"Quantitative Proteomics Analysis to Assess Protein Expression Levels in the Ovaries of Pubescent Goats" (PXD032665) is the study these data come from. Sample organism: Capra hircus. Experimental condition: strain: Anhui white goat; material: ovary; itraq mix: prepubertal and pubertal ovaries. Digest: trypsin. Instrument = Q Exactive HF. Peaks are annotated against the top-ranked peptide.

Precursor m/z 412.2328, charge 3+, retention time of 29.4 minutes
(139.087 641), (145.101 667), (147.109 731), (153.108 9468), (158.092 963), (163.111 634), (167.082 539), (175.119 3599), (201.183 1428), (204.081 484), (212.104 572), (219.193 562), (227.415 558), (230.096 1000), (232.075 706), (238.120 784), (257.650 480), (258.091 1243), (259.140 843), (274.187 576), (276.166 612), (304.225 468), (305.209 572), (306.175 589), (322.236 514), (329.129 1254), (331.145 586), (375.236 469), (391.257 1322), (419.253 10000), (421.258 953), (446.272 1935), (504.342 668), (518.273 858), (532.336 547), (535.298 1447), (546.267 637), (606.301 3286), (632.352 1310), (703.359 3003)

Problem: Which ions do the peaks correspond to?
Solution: y1 = 175.119; y2 = 276.166; y3 = 375.236; y4 = 446.272; y5 = 606.301; y6 = 703.359; b1 = 419.253; b2 = 532.336; y1-NH3 = 158.092; y2-NH3 = 259.140; a1 = 391.257; a2 = 504.342; int(C(+57.02)A-CO) = 204.081; int(PC(+57.02)-CO) = 230.096; int(C(+57.02)A) = 232.075; int(PC(+57.02)) = 258.091; int(PC(+57.02)A) = 329.129; int(C(+57.02)AV) = 331.145

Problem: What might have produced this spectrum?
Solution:
1. (+304.21)-NIPC(+57.02)AVTR 0.99

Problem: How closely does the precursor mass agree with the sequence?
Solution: Calculated m/z 412.2342 implies an error of -3.3 ppm.

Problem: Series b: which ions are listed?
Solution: b1 and b2.

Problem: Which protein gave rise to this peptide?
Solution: Complement component C6 (C6, A0A452FI89), residues 496 to 503; number of other genes with the same peptide: 4.

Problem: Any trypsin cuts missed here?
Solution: None were missed.